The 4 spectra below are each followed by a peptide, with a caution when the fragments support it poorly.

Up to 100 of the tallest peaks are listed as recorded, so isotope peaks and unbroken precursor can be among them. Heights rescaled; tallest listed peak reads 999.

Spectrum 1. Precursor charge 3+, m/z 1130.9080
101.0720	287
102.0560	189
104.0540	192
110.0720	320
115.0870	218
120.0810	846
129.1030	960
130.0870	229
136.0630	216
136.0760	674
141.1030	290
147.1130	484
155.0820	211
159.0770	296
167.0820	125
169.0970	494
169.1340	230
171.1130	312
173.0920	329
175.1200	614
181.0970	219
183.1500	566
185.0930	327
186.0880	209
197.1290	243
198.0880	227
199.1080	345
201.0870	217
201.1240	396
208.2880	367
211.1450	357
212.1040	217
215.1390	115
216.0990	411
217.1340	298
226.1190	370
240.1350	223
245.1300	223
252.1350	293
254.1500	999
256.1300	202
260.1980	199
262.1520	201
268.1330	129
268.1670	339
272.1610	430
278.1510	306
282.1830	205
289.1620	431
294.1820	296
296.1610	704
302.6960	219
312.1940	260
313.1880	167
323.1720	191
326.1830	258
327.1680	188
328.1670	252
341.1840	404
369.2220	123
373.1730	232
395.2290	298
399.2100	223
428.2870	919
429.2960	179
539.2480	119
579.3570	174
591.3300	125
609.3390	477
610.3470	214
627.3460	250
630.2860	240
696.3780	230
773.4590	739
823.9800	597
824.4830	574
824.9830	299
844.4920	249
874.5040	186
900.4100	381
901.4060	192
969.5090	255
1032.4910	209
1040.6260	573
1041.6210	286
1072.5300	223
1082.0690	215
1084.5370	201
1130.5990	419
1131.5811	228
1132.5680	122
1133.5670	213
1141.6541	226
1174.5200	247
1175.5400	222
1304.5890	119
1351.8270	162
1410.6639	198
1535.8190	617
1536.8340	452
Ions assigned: 147.11 (y1), 260.20 (y2), 428.29 (y4), 773.46 (y7), 844.49 (y8), 1040.63 (y10), 1141.65 (y11), 823.98 (y16++), 159.08 (b2), 272.16 (b3), 1175.54 (b24++), 129.10 (y1-H2O), 130.09 (y1-NH3), 254.15 (b3-H2O), 252.14 (int(PGP)), 256.13 (int(GPT)), 268.17 (int(PVA)), 278.15 (int(PPT-H2O)), 282.18 (int(PAI)), 294.18 (int(VPP)), 296.16 (int(PPT)), 312.19 (int(TPI)), 327.17 (int(GPTA)), 395.23 (int(VPPT)), 539.25 (int(PGPTAD)), 110.07 (Imm-H), 120.08 (Imm-F), 824.48 (y16++ 13C), 824.98 (y16++ 13C2), 1041.62 (y10 13C)
Call: ASLLS[Phospho]PGPTADGHDASSVPPTPITPVAPFTPAIK via the M+1 peak
Conf.: 0.50
Other contenders: ASLLSPGPT[Phospho]ADGHDASSVPPTPITPVAPFTPAIK via the M+1 peak [0.15]; ASLLSPGPTADGHDAS[Phospho]SVPPTPITPVAPFTPAIK via the M+1 peak [0.10]; ASLLSPGPTADGHDASS[Phospho]VPPTPITPVAPFTPAIK via the M+1 peak [0.10]
Observed mass: 3389.702 Da (M+1 peak)

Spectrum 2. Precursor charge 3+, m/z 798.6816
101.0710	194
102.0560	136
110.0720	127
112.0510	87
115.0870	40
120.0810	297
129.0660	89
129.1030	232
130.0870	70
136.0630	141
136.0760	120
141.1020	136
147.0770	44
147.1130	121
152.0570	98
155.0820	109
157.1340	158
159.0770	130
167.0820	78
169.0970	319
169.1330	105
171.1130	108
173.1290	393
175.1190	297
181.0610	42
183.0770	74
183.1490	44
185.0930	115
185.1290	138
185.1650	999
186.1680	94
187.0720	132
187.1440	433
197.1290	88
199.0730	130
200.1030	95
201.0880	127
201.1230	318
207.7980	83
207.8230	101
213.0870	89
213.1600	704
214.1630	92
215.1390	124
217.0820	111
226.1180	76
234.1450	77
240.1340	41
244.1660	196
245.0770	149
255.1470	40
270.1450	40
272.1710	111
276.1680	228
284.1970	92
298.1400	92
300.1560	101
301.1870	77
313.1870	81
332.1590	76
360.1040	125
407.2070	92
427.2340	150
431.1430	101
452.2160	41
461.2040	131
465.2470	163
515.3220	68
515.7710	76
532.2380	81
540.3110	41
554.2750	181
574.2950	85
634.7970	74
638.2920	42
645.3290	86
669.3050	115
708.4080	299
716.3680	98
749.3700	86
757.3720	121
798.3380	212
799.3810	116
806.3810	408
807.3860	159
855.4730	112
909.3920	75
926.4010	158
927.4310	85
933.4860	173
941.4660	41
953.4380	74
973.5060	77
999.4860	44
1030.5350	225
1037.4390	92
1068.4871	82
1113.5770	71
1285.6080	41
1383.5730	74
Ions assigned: 175.12 (y1), 276.17 (y2), 407.21 (y3), 554.28 (y4), 669.31 (y5), 926.40 (y7), 215.14 (b2), 1037.44 (y8-NH3), 197.13 (b2-H2O), 187.14 (a2), 284.20 (a3), 101.07 (Imm-Q), 102.06 (Imm-E), 120.08 (Imm-F), 136.08 (Imm-Y)
Call: TLPAYEAGS[Phospho]VAEAQQEDFMTR
Conf.: 0.45
Other contenders: TLPAY[Phospho]EAGSVAEAQQEDFMTR [0.40]
Observed mass: 2393.023 Da

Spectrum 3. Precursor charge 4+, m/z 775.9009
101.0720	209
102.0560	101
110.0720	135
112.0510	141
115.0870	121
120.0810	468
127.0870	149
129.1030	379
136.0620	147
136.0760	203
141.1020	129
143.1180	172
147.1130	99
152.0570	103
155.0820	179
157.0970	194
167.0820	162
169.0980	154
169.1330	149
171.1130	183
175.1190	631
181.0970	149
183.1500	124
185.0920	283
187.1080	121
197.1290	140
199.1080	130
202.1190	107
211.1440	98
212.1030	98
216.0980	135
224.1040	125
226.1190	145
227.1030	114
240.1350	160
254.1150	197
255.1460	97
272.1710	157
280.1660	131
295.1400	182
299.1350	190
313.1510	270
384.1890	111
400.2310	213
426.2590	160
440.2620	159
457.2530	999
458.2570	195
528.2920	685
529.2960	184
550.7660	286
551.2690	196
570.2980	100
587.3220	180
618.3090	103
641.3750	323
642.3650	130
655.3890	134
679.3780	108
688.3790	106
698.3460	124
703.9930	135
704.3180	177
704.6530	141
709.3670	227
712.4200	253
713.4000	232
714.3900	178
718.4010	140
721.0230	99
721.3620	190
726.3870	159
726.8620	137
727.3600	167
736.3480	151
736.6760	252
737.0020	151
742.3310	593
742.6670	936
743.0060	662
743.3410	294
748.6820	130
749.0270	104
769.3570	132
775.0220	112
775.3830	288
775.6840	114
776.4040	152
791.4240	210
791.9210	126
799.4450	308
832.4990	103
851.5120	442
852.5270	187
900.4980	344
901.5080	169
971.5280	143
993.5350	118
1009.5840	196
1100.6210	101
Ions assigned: 175.12 (y1), 400.23 (y4), 457.25 (y5), 528.29 (y6), 641.38 (y7), 712.42 (y8), 799.45 (y9), 900.50 (y10), 971.53 (y11), 769.36 (y16++), 713.40 (b7), 993.54 (b10-NH3), 688.38 (b14-NH3++), 212.10 (int(GPG)), 226.12 (int(AGP)), 295.14 (int(PSQ-H2O)), 313.15 (int(PSQ)), 384.19 (int(PSQA)), 101.07 (Imm-Q), 458.26 (y5 13C), 529.30 (y6 13C), 901.51 (y10 13C)
Call: KAIQNGTPLSPTLAGISS[Phospho]PSQATSALAGPGAR via the M+1 peak
Conf.: 0.30
Other contenders: KAIQNGTPLSPTLAGISSPS[Phospho]QATSALAGPGAR via the M+1 peak [0.25]; KAIQNGTPLS[Phospho]PTLAGISSPSQATSALAGPGAR via the M+1 peak [0.20]; KAIQNGTPLSPTLAGIS[Phospho]SPSQATSALAGPGAR via the M+1 peak [0.05]
Observed mass: 3099.574 Da (M+1 peak)

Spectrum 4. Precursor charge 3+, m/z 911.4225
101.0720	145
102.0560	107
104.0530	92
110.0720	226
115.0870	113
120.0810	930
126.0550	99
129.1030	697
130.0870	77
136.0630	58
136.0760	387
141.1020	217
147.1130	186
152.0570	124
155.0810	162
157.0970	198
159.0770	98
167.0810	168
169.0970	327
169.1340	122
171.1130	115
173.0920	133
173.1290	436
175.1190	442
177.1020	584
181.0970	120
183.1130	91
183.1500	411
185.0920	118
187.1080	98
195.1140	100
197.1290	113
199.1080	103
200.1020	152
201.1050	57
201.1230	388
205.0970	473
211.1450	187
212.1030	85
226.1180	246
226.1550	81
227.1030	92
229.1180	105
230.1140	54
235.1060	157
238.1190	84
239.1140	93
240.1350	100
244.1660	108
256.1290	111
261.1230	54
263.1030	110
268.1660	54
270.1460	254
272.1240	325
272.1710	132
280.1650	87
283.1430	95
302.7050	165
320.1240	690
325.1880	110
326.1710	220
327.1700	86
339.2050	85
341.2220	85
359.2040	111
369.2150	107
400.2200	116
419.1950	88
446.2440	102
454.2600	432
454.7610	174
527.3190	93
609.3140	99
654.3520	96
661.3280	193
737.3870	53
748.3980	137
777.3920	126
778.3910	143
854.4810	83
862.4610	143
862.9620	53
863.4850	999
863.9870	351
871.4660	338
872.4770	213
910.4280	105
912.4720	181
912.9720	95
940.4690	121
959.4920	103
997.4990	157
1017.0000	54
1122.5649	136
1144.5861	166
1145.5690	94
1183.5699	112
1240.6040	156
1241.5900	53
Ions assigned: 175.12 (y1), 359.20 (y3), 661.33 (y6), 871.47 (y8), 205.10 (b2), 320.12 (b3), 997.50 (y10-H3PO4), 1144.59 (y11-H3PO4), 959.49 (y19-H3PO4++), 1017.00 (y20-H3PO4++), 177.10 (a2), 272.12 (int(SPS)), 326.17 (int(PLD)), 101.07 (Imm-Q), 120.08 (Imm-F), 872.48 (y8 13C)
Call: GFDAPLDSTGLDATKFGS[Phospho]PISQSPSR via the M+1 peak
Conf.: 0.90
Other contenders: n/a
Mods: phosphorylation on S18 | Share of listed intensity explained: 28% | Observed mass: 2731.246 Da (M+1 peak)

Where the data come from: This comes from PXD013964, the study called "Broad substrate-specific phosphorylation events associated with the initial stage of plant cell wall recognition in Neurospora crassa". This sample is of Neurospora crassa origin. Enzyme used for proteolysis: trypsin. Measurements were performed with Q Exactive as the instrument.